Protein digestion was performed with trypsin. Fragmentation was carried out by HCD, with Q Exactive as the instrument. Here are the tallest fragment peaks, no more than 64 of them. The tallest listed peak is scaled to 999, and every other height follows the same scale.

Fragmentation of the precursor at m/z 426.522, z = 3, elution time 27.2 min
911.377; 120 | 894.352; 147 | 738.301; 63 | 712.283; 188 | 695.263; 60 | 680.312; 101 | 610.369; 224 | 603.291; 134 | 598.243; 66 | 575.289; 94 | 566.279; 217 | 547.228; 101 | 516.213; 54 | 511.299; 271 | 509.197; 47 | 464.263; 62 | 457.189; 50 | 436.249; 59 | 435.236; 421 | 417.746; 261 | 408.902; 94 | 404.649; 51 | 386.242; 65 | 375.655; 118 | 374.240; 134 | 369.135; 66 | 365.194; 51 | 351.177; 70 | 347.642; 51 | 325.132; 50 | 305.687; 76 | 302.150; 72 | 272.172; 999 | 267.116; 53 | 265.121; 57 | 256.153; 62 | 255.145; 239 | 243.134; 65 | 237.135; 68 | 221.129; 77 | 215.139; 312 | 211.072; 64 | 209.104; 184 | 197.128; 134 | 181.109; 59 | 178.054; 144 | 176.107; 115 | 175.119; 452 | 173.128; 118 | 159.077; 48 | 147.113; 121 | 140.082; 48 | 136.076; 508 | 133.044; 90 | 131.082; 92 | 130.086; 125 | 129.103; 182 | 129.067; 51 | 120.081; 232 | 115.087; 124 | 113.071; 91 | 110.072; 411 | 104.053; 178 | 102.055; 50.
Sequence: GTAHC[Carbamidomethyl]ANMYPR [99%]
Backbone bonds with an ion: 7 of 10; Precursor neutral mass: 1276.544 Da; Order taken from the database: G1-T2, A3-H4, C5-A6
Fragment ions: y1 (175.119), y2 (272.172), y3 (435.236), y4 (566.279), y5 (680.312), y7 (911.377), b2 (159.077), b6 (598.243), b7 (712.283), y2-NH3 (255.145), y7-NH3 (894.352), y8-NH3 2+ (516.213), b5-H2O (509.197), b7-NH3 (695.263), b7-H2O 2+ (347.642), a2 (131.082), AH-CO internal (181.109), AH internal (209.104), AHC[Carbamidomethyl] internal (369.135), imm. M (104.053), imm. H (110.072), imm. C(cam) (133.044), imm. Y (136.076)